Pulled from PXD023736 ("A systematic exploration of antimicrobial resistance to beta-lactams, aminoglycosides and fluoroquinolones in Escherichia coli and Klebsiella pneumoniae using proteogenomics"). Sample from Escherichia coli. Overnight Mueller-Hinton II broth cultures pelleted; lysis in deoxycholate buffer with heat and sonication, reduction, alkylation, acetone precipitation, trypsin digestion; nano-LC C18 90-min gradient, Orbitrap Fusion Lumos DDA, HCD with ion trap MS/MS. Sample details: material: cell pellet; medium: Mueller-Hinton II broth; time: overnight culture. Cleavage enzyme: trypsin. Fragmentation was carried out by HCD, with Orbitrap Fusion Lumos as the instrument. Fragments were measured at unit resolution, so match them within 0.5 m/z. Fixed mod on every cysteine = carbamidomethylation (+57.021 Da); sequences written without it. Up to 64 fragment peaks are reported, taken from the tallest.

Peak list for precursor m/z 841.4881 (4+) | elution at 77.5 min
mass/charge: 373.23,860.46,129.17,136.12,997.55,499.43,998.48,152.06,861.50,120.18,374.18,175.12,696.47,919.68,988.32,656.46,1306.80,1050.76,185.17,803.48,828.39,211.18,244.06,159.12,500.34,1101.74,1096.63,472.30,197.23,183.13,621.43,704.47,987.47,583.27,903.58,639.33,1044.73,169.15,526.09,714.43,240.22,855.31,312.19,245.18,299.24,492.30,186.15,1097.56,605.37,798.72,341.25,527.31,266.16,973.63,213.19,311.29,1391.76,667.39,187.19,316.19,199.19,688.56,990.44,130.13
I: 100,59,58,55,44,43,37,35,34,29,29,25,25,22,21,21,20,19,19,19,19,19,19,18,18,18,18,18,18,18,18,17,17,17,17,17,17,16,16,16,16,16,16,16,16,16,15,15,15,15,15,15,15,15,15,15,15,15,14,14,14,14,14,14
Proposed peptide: KQANLTPLLAILLHKLGFPVVVHGVSEDPTR (confidence 0.99)
Chemical formula: C155H256N42O41
Theoretical neutral mass: 3361.9238 Da
Precursor mass error: -0.2 ppm
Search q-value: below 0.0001
Protein match: Uncharacterized protein YbiB (ybiB, P30177)
Position in protein: 93-123
What each peak is:
175.12 → y1 +R
373.23 → y3 +PT
704.47 → y6 +SED
803.48 → y7 +V
860.46 → y8 +G
997.55 → y9 +H
499.43 → y9++
1096.63 → y10 +V
1391.76 → y13 +PVV
798.72 → y15++ +GF
855.31 → y16++ +L
903.58 → y25+++
129.17 → b2++ +KQ
656.46 → b6
1050.76 → b10
526.09 → b10++
828.39 → b15++
240.22 → b2-NH3
311.29 → b3-NH3
696.47 → y13++ or y19+++
120.18 → immonium F
374.18 → y3 M+1
861.50 → y8 M+1
1097.56 → y10 M+1